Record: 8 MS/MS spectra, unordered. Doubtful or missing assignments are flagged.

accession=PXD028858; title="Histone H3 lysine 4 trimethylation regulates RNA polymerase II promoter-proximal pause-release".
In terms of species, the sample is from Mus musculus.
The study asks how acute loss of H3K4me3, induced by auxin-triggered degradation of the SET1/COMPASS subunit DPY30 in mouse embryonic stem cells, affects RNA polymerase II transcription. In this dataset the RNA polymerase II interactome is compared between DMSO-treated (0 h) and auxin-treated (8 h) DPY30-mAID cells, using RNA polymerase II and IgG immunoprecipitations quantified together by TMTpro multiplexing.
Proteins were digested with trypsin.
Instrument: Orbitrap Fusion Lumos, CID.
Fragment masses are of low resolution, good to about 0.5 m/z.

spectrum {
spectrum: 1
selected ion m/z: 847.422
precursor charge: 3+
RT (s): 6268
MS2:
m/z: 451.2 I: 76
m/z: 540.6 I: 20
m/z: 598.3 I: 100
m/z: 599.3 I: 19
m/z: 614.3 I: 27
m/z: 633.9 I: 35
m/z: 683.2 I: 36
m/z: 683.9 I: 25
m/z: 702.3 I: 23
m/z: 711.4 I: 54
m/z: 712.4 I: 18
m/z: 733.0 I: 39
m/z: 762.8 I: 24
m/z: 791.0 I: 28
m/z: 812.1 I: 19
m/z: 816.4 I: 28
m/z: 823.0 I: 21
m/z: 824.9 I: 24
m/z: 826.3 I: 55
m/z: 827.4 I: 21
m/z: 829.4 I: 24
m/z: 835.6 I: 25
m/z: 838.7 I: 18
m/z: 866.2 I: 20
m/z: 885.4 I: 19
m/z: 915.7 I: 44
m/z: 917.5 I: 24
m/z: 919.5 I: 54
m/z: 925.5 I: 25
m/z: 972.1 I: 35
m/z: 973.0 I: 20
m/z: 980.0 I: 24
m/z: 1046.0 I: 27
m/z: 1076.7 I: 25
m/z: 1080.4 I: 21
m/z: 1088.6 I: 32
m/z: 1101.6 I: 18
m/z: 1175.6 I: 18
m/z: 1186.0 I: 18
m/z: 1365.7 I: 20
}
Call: [+304.2071]-SYFSQYGEVVDC[+47.9847]VIM[+15.9949]K[+304.2071]
Match probability: 40%
Peak labels:
y1: 451.2
y2: 598.3
y2 M+1: 599.3
b8++: 633.9
b9++: 683.2
b3 or y9++: 702.3
y3: 711.4
y3 M+1: 712.4
b10++: 733.0
b12++: 866.2
b13++: 915.7
b5: 917.5
b14++: 972.1
b15++: 1046.0
y6: 1076.7
b6: 1080.4
y7: 1175.6
b9: 1365.7

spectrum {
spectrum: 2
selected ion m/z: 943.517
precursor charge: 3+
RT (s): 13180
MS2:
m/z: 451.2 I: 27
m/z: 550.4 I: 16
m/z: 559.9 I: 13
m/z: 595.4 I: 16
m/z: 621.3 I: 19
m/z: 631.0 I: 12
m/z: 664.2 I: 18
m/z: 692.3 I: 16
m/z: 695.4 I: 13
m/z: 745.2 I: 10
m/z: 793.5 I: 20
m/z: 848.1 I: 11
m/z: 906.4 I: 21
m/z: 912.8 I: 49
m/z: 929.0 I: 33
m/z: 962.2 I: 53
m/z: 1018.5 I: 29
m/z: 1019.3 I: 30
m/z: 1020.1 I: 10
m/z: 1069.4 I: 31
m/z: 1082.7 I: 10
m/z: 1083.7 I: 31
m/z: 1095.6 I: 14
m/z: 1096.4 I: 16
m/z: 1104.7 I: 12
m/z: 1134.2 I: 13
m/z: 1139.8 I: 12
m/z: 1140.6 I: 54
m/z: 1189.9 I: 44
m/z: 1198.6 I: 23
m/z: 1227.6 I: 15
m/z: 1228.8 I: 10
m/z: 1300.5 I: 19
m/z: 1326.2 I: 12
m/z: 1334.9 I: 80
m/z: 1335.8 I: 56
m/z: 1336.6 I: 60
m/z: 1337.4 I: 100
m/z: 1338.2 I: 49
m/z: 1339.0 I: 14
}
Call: (tmtpro)-EETPEEVAAEVLAEVITAAVK(tmtpro) and a sodium ion in place of a proton (+21.982 Da), position not fixed by the fragments
Match probability: 90%
Source protein: A-kinase anchor protein 8 (Akap8, Q9DBR0)
Peak labels:
y1: 451.2
y2: 550.4
b7++: 559.9
b8++: 595.4
y3: 621.3
b3: 664.2
y4: 692.3
b10++: 695.4
b11++: 745.2
y5: 793.5
y6: 906.4
b14++: 912.8
b15++: 962.2
b16++: 1018.5
b6: 1019.3
b6 M+1: 1020.1
b17++: 1069.4
b18-H2O++: 1095.6
b18++: 1104.7
b19++: 1140.6
b20++: 1189.9
y20++: 1198.6
y9: 1227.6
y9 M+1: 1228.8

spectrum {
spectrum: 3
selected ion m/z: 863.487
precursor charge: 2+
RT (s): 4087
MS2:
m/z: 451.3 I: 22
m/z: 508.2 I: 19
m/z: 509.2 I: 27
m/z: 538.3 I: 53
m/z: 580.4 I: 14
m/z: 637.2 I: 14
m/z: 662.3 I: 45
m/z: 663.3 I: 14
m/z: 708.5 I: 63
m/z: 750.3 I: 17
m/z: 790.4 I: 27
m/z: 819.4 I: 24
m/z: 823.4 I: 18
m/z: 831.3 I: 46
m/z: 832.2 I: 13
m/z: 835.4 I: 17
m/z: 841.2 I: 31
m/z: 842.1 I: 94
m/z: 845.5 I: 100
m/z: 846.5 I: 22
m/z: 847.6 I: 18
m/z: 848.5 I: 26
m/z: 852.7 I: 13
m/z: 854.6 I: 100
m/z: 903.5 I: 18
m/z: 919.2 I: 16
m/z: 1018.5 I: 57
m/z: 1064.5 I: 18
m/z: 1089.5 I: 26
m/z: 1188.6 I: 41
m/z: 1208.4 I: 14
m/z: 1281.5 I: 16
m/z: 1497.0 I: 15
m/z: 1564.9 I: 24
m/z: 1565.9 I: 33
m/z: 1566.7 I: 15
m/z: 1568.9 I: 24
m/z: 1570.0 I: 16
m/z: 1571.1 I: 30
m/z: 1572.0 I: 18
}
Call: (tmtpro)-NQDQLDAVSK(tmtpro)
Match probability: 99%
Source protein: Caprin-1 (Caprin1, Q60865); Peptide ends: one end was not made by the enzyme; Order taken from the database: N1-D3
Peak labels:
y1: 451.3
y2: 538.3
y3: 637.2
b3: 662.3
b3 M+1: 663.3
y4: 708.5
b4: 790.4
y5: 823.4
parent-H2O++: 854.6
b5: 903.5
b6: 1018.5
y7: 1064.5
b7: 1089.5
b8: 1188.6

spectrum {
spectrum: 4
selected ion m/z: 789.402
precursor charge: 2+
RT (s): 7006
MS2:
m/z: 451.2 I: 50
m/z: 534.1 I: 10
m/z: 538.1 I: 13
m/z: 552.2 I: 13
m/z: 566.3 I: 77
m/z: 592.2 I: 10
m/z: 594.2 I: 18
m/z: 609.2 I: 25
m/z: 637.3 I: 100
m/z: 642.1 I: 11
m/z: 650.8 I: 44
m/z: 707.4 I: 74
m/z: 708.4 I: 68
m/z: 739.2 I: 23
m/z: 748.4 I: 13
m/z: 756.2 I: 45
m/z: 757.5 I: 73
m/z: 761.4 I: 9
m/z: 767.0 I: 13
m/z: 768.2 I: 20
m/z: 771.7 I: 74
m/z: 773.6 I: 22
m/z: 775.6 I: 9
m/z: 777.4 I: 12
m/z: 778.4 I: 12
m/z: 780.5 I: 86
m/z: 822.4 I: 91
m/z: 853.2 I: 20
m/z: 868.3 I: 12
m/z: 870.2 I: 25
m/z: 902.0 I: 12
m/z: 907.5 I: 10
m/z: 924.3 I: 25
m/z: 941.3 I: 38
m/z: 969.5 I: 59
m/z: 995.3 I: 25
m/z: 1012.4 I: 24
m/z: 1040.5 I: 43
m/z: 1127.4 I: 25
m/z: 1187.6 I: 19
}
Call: YNIM(ox)AFNAADK(tmtpro)
Match probability: 99%
Source protein: General transcription factor IIF subunit 1 (Gtf2f1, Q3THK3); Order taken from the database: Y1-N2
Peak labels:
y1: 451.2
b4: 538.1
y2: 566.3
b5-NH3: 592.2
y8++: 594.2
b5: 609.2
y3: 637.3
y9++: 650.8
b6-NH3: 739.2
b6: 756.2
parent-H2O++: 780.5
y5: 822.4
b7-NH3: 853.2
b7: 870.2
b8-NH3: 924.3
b8: 941.3
y6: 969.5
b9-NH3: 995.3
b9: 1012.4
y7: 1040.5
b10: 1127.4
y8: 1187.6

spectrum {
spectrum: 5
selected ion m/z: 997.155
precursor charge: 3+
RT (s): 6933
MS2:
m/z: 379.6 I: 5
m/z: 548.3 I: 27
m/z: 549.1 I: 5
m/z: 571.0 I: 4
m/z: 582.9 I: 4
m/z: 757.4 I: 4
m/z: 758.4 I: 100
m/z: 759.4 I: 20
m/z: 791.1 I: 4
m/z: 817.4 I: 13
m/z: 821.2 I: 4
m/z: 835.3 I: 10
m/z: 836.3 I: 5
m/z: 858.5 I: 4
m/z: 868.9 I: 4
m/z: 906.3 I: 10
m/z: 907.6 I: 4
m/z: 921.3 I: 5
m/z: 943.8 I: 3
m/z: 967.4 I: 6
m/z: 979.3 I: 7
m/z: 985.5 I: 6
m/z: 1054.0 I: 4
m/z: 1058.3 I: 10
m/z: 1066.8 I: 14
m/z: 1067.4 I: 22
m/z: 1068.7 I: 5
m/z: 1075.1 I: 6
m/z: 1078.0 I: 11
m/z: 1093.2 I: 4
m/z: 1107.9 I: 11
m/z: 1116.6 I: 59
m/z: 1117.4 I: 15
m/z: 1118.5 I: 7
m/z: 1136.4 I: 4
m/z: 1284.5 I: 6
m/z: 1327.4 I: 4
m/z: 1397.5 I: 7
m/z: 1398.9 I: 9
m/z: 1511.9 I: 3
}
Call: [+304.2071]-C[+47.9847]DTYATEFDLEAEEYVPLPK[+304.2071]
Match probability: 40%
Peak labels:
y4++: 379.6
y2: 548.3
y2 M+1: 549.1
b2: 571.0
y4: 758.4
y4 M+1: 759.4
b4: 835.3
b4 M+1: 836.3
b5: 906.3
a6: 979.3
b14++: 985.5
b15-H2O++ or b15-NH3++: 1058.3
b15++: 1067.4
y16++: 1078.0
b16-H2O++ or b16-NH3++: 1107.9
b16++: 1116.6
b7: 1136.4

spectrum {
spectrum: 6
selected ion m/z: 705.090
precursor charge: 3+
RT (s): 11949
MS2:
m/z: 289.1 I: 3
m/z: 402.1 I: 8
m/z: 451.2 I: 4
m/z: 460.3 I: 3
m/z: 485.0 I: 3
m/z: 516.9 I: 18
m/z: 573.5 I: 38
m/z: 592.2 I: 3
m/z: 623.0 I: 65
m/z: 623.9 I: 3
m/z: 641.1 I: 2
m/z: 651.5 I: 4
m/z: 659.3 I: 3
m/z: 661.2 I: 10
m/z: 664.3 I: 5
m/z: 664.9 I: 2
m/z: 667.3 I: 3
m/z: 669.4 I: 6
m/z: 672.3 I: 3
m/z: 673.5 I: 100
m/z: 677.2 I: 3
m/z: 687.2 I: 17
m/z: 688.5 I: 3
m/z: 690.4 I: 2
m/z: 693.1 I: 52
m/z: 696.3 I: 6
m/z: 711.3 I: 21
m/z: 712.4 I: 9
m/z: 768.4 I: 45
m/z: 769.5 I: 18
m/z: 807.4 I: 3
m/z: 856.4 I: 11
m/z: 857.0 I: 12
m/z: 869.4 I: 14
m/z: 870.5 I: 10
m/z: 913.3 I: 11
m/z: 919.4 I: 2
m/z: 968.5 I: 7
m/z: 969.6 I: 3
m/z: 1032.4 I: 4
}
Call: (tmtpro)-Q(deam)LDSGLLLVTGPLVINR
Match probability: 65%
Peak labels:
y2: 289.1
y3: 402.1
y9++: 485.0
b7++: 516.9
b8++: 573.5
b9++: 623.0
b10-H2O++: 664.3
b10++: 673.5
b11-H2O++: 693.1
y6: 711.3
y6 M+1: 712.4
y7: 768.4
y7 M+1: 769.5
b14++: 857.0
y8: 869.4
y8 M+1: 870.5
b15++: 913.3
b6: 919.4
y9: 968.5
y9 M+1: 969.6
b7: 1032.4

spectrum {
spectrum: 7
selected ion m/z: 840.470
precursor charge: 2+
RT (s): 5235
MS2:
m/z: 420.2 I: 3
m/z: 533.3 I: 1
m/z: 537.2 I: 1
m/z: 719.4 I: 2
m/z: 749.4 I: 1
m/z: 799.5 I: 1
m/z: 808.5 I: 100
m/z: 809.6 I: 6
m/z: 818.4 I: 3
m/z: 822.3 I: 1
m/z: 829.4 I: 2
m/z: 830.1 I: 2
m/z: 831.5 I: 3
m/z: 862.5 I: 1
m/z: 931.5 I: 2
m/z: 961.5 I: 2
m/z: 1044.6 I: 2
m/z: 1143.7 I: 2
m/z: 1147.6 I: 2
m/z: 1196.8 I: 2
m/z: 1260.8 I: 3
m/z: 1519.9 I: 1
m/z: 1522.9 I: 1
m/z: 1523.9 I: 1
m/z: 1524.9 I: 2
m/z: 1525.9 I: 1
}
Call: (tmtpro)-DIGEVILVGGM(ox)TR
Match probability: 90%
Source protein: Stress-70 protein, mitochondrial (Hspa9, P38647); Peptide ends: one end was not made by the enzyme; Order taken from the database: G3-E4, G9-R13
Peak labels:
b1: 420.2
b2: 533.3
y5: 537.2
b4: 719.4
b5: 818.4
parent-H2O++: 831.5
b6: 931.5
y9: 961.5
b7: 1044.6
b8: 1143.7
y12: 1260.8

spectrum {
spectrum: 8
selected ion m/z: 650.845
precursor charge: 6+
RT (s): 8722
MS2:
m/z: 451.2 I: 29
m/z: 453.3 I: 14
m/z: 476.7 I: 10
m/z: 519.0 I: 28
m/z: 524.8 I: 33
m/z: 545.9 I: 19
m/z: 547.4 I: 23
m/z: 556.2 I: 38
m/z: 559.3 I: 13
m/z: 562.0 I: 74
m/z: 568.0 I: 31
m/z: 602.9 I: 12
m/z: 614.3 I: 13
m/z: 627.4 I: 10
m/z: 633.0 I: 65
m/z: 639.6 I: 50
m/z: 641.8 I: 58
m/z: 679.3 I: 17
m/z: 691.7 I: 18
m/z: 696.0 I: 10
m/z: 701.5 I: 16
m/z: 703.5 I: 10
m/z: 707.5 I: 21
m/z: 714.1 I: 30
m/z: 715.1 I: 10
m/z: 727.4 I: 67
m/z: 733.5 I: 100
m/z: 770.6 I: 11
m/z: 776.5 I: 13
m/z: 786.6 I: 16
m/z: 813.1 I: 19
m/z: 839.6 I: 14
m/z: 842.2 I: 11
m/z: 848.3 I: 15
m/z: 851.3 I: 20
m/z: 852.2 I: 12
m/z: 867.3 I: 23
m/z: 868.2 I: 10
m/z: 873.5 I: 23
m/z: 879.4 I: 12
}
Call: (tmtpro)-TELNYK(tmtpro)NTEPVLDSDGSYFM(ox)YSK(tmtpro)LR with an M+1 precursor
Match probability: 35%
Peak labels:
y7++: 633.0
y3-NH3: 703.5
y16+++: 733.5